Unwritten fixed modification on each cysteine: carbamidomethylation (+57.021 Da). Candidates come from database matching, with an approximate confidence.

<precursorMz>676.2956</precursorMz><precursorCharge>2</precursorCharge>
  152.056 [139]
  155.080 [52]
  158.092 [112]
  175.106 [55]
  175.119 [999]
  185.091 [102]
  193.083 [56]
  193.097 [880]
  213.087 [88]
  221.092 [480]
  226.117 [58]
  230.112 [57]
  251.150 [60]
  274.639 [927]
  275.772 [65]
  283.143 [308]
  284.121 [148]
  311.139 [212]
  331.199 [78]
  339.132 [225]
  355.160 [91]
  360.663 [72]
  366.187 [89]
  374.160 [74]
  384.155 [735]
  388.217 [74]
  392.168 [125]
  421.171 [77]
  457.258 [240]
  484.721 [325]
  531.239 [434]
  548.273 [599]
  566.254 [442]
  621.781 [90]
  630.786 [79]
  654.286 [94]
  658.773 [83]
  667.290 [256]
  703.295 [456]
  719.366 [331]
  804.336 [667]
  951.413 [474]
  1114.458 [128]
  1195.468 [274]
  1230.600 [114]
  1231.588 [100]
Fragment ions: 175.12 (y1+ +R), 548.27 (y4+ +GCR), 360.66 (y6++ +GD), 484.72 (y8++ +FT), 566.25 (y9++ +Y), 221.09 (b2+ +GY), 384.16 (b3+ +Y), 158.09 (y1-NH3+), 703.30 (y6-NH3+), 804.34 (y7-NH3+), 951.41 (y8-NH3+), 193.10 (a2+), 667.29 (p-H2O++), 283.14 (int(YF-CO)), 311.14 (int(YF)), 374.16 (int(GCR)), 421.17 (int(FTGD))
Peptide call: GYYFTGDGCRR
Certainty: secure, 99%
Also possible: none
Modifications: only the fixed ones; Chemical formula: C58H82N18O18S; Error: -0.6 ppm; Share of listed intensity explained: 62%; Cleavages seen: 5 of 10; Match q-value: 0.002; Source protein: Acetyl-coenzyme A synthetase (acs, Q5LSF5); Location: 500-510; Precursor neutral mass: 1350.577 Da; Order taken from the database: G1-Y2, F4-T5, G6-D7, G8-R10

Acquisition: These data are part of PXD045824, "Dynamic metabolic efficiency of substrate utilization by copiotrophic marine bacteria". The study's record names Alteromonas macleodii and Ruegeria pomeroyi DSS-3. Conditions of this sample: strain: DSS-3; material: cells; medium: acetate. Digestion: trypsin. The spectra were recorded on Orbitrap Fusion.